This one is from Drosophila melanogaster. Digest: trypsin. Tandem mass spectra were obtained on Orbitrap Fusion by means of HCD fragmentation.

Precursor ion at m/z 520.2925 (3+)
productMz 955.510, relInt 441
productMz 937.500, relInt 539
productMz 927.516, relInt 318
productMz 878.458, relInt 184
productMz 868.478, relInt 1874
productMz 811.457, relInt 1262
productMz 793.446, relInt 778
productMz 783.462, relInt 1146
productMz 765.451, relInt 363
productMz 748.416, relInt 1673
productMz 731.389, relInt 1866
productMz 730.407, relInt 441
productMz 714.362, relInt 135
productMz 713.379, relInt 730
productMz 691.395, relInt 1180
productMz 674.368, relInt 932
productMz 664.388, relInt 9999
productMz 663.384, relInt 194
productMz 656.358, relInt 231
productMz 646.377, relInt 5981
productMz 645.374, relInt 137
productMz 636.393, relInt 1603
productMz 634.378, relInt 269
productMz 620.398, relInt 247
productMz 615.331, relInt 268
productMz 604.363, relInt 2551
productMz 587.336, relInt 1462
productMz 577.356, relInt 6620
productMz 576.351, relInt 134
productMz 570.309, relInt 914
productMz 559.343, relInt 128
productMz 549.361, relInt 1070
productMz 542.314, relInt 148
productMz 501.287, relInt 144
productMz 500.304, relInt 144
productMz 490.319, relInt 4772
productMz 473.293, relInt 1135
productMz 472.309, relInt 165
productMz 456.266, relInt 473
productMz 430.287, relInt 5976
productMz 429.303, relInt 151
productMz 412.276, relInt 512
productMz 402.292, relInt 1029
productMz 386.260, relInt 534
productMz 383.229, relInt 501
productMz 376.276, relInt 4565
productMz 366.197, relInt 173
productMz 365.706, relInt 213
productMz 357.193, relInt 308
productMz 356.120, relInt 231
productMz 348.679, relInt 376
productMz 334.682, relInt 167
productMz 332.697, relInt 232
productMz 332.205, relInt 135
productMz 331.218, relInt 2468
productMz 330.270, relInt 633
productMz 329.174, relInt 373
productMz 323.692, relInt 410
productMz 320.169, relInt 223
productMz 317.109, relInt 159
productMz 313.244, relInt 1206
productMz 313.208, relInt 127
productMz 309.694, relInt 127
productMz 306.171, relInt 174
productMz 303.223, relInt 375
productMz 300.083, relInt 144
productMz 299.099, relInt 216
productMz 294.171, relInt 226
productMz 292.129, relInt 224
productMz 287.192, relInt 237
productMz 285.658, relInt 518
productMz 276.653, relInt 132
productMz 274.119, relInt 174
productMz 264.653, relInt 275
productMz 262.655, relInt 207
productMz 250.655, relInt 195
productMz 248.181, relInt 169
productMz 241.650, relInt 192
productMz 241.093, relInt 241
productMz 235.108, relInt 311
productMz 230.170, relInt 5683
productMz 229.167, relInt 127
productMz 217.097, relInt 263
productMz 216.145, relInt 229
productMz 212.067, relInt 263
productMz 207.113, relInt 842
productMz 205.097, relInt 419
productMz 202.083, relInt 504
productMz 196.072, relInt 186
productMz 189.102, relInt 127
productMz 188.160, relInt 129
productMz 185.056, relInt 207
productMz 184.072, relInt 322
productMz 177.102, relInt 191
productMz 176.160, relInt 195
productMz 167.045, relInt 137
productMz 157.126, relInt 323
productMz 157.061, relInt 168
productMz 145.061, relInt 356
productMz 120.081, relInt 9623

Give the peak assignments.
376.276 y1+ +K(tmt)
490.319 y2+ +N
604.363 y3+ +N
691.395 y4+ +S
748.416 y5+ +G
331.218 b1+ +(tmt)-T
430.287 b2+ +V
577.356 b3+ +F
664.388 b4+ +S
811.457 b5+ +F
868.478 b6+ +G
955.510 b7+ +S
472.309 y2-H2O+
473.293 y2-NH3+
587.336 y3-NH3+
294.171 y3-NH3++
674.368 y4-NH3+
730.407 y5-H2O+
731.389 y5-NH3+
365.706 y5-H2O++
366.197 y5-NH3++
878.458 y6-NH3+
412.276 b2-H2O+
559.343 b3-H2O+
646.377 b4-H2O+
793.446 b5-H2O+
937.500 b7-H2O+
303.223 a1+
402.292 a2+
549.361 a3+
636.393 a4+
783.462 a5+
927.516 a7+
145.061 internal GS
177.102 internal FG-CO
184.072 internal SN-H2O
202.083 internal SN
205.097 internal FG
207.113 internal FS-CO
217.097 internal FS-H2O
235.108 internal FS
274.119 internal SFG-H2O
292.129 internal SFG
120.081 imm(F)
230.170 tag ion

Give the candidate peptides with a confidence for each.
(tmt)-TVFSFGSNNK(tmt) (confidence 0.99)

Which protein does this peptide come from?
26S proteasome non-ATPase regulatory subunit 2 (Rpn1, Q9VW54), residues 499 to 508.

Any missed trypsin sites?
None.